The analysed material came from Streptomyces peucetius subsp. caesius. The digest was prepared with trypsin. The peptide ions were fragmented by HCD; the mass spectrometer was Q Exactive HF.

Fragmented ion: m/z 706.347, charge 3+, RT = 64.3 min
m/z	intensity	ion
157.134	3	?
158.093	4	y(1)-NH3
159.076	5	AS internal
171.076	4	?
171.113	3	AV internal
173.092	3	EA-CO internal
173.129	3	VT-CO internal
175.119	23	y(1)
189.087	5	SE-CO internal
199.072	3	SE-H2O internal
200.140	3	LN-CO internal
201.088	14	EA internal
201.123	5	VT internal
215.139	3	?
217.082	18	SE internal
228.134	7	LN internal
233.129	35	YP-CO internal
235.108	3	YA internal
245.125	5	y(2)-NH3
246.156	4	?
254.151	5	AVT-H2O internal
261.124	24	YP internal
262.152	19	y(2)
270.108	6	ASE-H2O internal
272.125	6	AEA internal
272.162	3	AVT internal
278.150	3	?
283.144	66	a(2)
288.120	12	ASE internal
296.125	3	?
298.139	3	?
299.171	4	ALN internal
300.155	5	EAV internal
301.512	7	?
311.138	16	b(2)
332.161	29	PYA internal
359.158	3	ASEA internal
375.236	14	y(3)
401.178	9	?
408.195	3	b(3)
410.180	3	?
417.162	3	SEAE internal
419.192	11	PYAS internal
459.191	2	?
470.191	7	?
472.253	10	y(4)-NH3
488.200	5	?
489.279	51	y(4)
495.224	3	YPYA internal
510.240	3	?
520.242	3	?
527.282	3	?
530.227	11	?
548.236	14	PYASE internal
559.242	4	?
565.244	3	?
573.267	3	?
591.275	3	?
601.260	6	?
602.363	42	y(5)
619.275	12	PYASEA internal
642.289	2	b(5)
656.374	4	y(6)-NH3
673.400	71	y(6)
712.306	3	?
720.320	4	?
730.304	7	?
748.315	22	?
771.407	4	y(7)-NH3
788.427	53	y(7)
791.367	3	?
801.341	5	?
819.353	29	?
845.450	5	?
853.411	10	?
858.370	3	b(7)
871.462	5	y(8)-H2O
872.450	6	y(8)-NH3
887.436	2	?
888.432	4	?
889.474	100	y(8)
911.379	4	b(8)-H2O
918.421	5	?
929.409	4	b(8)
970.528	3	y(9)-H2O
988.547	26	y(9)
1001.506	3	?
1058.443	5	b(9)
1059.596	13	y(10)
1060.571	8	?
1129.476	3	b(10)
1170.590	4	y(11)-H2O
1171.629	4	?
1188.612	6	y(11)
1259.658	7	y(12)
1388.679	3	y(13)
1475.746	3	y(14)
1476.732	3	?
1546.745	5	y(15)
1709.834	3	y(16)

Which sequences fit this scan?
1) FYPYASEAEAVTDALNLSR (0.99)

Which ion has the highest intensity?
The peak at m/z 889.474 belongs to y(8), i.e. the last 8 residues (TDALNLSR), charge 1+.